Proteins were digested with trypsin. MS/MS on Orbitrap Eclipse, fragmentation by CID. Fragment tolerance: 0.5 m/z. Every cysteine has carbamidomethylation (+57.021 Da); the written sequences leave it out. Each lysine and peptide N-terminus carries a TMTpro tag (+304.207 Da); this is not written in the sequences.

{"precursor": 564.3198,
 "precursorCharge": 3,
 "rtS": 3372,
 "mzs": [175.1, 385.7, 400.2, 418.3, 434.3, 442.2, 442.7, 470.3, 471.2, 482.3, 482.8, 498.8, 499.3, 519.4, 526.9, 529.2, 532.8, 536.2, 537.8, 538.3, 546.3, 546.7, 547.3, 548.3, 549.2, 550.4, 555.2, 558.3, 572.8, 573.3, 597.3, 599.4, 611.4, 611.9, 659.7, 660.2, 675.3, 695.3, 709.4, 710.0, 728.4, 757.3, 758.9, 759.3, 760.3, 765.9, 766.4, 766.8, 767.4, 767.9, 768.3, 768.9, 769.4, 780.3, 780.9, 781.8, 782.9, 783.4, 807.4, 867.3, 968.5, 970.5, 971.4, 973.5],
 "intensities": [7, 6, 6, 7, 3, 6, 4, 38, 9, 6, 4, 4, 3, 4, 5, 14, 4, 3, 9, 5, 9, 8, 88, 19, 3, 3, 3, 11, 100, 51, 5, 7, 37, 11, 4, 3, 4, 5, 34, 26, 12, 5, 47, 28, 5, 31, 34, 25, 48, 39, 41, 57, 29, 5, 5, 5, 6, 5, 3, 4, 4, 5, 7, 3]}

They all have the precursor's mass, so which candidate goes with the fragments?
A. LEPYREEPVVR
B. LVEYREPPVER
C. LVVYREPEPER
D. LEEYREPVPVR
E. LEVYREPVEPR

A, i.e. LEPYREEPVVR. Ion types: b and y; matched: 15 for A, 6 for B, 5 for C, 8 for D and 9 for E.

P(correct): 0.99
Fragment assignments: {"y1": 175.1, "b1": 418.3, "y7^2": 442.7, "y4": 470.3, "y4 13C": 471.2, "b5^2": 482.3, "a2": 519.4, "b2-H2O": 529.2, "b6-H2O^2": 537.8, "b2 or b6^2": 547.3, "precursor-H2O^3": 558.3, "y9^2": 572.8, "y5": 599.4, "b7^2": 611.4, "b9^2": 709.4, "y6": 728.4, "b10^2": 758.9, "b4": 807.4}